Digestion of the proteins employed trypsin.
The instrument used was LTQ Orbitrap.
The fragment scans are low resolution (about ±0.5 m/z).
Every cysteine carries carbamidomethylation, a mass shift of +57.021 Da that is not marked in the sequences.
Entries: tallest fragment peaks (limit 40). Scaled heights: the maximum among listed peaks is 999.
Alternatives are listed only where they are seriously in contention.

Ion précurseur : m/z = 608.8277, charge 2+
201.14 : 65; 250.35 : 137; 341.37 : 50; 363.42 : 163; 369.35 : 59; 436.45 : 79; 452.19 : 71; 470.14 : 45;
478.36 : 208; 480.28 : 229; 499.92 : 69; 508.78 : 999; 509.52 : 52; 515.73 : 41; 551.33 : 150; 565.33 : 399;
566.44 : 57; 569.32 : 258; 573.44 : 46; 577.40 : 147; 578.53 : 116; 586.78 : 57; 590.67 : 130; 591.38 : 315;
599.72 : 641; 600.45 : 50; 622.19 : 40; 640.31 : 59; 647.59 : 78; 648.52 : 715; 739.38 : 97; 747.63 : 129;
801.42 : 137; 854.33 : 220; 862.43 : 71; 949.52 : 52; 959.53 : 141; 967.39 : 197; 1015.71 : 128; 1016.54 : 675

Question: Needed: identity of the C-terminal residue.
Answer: Lysine, written K.

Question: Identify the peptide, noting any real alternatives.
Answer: AEGPDVAVDLPK[Label:13C(6)]
Reliability: secure

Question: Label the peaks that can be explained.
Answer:
- b2, 201.14
- y2, 250.35
- y3, 363.42
- b5-H2O, 452.19
- b5, 470.14
- y4, 478.36
- y9 2+, 480.28
- y10-H2O 2+, 499.92
- y10 2+, 508.78
- b6-H2O, 551.33
- b6, 569.32
- y11 2+, 573.44
- y5, 577.40
- p-H2O 2+, 599.72
- b7-H2O, 622.19
- b7, 640.31
- y6, 648.52
- b8, 739.38
- y7, 747.63
- b9, 854.33
- y8, 862.43
- b10-H2O, 949.52
- y9, 959.53
- b10, 967.39
- y10, 1016.54

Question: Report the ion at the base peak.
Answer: The ion y10 2+ accounts for m/z 508.78: the last 10 residues (GPDVAVDLPK), charge 2+.

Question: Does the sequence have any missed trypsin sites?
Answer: Zero missed sites.

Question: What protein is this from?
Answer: AHNAK nucleoprotein (Ahnak, E9Q616), residues 3217 to 3228.

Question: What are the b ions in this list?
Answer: b2, b5, b6, b7, b8, b9 and b10.